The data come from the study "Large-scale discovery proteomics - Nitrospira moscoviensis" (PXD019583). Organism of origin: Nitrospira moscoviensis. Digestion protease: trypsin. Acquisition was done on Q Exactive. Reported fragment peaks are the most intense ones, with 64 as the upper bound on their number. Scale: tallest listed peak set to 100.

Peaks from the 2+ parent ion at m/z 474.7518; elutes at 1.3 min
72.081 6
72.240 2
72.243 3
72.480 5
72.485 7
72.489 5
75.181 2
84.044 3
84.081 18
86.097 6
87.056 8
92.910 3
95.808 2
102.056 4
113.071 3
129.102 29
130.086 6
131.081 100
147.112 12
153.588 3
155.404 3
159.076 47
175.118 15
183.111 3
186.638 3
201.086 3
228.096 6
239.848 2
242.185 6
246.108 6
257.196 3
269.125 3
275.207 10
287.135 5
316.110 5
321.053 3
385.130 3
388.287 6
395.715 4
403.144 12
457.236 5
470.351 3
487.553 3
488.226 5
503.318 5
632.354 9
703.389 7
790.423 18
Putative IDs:
1. SASAEDIKK [near certain]
Modified residues: none; Elemental formula: C39H69N11O16; Monoisotopic mass: 947.4924 Da; Bond coverage: 7 of 8; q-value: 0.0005; Taxon: Nitrospira moscoviensis; Measured neutral mass: 947.489 Da
Identified fragments:
72.081 6 unknown
72.240 2 unknown
72.243 3 unknown
72.480 5 unknown
72.485 7 unknown
72.489 5 unknown
75.181 2 unknown
84.044 3 imm E-H2O
84.081 18 imm K-NH3
86.097 6 imm L/I
87.056 8 unknown
92.910 3 unknown
95.808 2 unknown
102.056 4 imm E
113.071 3 unknown
129.102 29 y1-H2O
130.086 6 y1-NH3
131.081 100 a2
147.112 12 y1
153.588 3 unknown
155.404 3 unknown
159.076 47 b2
175.118 15 unknown
183.111 3 unknown
186.638 3 unknown
201.086 3 AE internal
228.096 6 b3-H2O
239.848 2 unknown
242.185 6 IK internal
246.108 6 b3
257.196 3 y2-H2O
269.125 3 unknown
275.207 10 y2
287.135 5 unknown
316.110 5 AED internal
321.053 3 unknown
385.130 3 unknown
388.287 6 y3
395.715 4 y7^2
403.144 12 SAED internal
457.236 5 unknown
470.351 3 unknown
487.553 3 unknown
488.226 5 unknown
503.318 5 y4
632.354 9 y5
703.389 7 y6
790.423 18 y7